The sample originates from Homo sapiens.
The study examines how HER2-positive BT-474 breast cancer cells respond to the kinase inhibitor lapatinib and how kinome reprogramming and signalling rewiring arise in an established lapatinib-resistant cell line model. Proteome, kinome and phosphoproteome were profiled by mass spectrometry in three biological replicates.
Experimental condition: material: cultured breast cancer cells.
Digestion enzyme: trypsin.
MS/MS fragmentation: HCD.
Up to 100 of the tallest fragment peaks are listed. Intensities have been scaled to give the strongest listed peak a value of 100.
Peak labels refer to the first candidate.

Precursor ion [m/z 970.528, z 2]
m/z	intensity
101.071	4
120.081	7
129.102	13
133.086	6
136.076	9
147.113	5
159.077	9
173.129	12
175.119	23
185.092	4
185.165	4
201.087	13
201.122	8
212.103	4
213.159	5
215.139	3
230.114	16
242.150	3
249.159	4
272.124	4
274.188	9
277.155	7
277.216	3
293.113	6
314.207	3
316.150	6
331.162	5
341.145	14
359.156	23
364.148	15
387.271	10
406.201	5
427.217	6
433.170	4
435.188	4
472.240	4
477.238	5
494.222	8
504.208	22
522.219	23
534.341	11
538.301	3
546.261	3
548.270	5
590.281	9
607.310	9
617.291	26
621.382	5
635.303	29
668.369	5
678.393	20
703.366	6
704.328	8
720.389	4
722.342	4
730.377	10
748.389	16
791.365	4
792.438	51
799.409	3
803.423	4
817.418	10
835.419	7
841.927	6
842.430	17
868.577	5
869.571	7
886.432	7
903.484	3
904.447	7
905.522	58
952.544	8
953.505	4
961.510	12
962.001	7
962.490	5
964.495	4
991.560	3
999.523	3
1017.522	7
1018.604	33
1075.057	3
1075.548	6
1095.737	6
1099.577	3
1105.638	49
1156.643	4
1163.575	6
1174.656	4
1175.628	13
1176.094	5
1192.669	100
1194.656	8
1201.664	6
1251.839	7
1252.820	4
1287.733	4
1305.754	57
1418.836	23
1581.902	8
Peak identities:
* 120.081 = immonium F
* 136.076 = immonium Y
* 159.077 = b2
* 173.129 = int(LS-CO)
* 175.119 = y1
* 185.165 = int(LV-CO)
* 201.087 = int(AE)
* 201.122 = int(LS)
* 212.103 = b3-H2O
* 213.159 = int(LV)
* 230.114 = b3
* 249.159 = int(YL-CO)
* 272.124 = int(AAE)
* 274.188 = y2
* 277.155 = int(YL)
* 293.113 = int(EY)
* 314.207 = int(LLS)
* 331.162 = a4
* 341.145 = b4-H2O
* 359.156 = b4
* 364.148 = int(AEY)
* 387.271 = y3
* 435.188 = int(AAEY)
* 477.238 = int(AEYL)
* 494.222 = a5
* 504.208 = b5-H2O
* 522.219 = b5
* 534.341 = y4
* 607.310 = a6
* 617.291 = b6-H2O
* 635.303 = b6
* 678.393 = y6
* 720.389 = a7
* 730.377 = b7-H2O
* 748.389 = b7
* 792.438 = y7
* 835.419 = b8
* 904.447 = b9-H2O
* 905.522 = y8
* 1017.522 = b10-H2O
* 1018.604 = y9
* 1105.638 = y10
* 1174.656 = y11-H2O
* 1192.669 = y11
* 1287.733 = y12-H2O
* 1305.754 = y12
* 1418.836 = y13
* 1581.902 = y14
ID: SAAEYLLSSLINGSFLVR [secure]
Mods: none; Molecular formula: C88H142N22O27; Monoisotopic mass: 1939.0415 Da; Backbone bonds with an ion: 15 of 17; Observed mass: 1939.041 Da; Order not shown by the fragments: S1-A2, G13-S14